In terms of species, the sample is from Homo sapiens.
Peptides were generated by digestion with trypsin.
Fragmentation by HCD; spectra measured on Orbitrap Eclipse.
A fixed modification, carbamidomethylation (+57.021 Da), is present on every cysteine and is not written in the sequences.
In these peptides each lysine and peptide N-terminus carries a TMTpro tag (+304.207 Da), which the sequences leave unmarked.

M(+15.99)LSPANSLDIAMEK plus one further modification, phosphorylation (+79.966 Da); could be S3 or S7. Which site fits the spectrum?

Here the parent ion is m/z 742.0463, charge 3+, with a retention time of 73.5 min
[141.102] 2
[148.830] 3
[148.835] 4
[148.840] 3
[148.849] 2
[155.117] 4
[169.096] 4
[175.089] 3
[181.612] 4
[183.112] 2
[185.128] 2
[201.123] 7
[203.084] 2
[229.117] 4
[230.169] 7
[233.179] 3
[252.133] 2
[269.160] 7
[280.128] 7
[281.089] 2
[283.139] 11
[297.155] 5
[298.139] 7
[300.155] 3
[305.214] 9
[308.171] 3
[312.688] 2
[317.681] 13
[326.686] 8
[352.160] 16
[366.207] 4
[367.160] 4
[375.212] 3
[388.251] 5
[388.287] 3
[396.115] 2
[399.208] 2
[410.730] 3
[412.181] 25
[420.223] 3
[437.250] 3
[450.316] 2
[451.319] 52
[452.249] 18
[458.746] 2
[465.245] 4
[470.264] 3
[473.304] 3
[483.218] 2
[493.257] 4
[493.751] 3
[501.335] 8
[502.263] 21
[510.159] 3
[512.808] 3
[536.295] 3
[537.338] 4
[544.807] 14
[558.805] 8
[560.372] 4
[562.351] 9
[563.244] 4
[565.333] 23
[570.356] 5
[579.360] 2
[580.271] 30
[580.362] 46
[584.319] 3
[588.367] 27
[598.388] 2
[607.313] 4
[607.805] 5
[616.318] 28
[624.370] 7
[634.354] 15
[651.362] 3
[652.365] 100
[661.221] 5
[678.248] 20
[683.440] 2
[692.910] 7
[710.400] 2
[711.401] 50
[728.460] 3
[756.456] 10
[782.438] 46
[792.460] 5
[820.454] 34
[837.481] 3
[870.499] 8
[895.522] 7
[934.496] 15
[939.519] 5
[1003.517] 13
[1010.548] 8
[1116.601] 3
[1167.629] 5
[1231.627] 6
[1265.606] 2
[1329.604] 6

S7 carries the modification: M(+15.99)LSPANS(+79.97)LDIAMEK. Judged by b3 at 652.365, b5 at 820.454 and b6 at 934.496, the fit is to S7 and not to S3.

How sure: 0.99
Peak assignments: y1 451.319, y2 580.362, y3 711.401, y4 782.438, y5 895.522, y6 1010.548, b1 452.249, b2 565.333, b3 652.365, b5 820.454, b6 934.496, b9 1329.604, y2-H2O 562.351, b2-CH4SO 501.335, b3-CH4SO 588.367, b3-H2O 634.354, b5-CH4SO 756.456, b6-CH4SO 870.499, b7-H3PO4 1003.517, b8-H3PO4 1116.601, b9-H3PO4 1231.627, b9-CH4SO 1265.606, a2 537.338, a3 624.370, a5 792.460, PA-CO internal 141.102, PA internal 169.096, AM-CO internal 175.089, LS-H2O internal 183.112, IA internal 185.128, LS internal 201.123, AM internal 203.084, LD internal 229.117, S(+79.97)L internal 281.089, PAN internal 283.139, DIA internal 300.155, S(+79.97)LD internal 396.115, NS(+79.97)LD internal 510.159, PANS(+79.97)LD internal 678.248, intact tag 305.214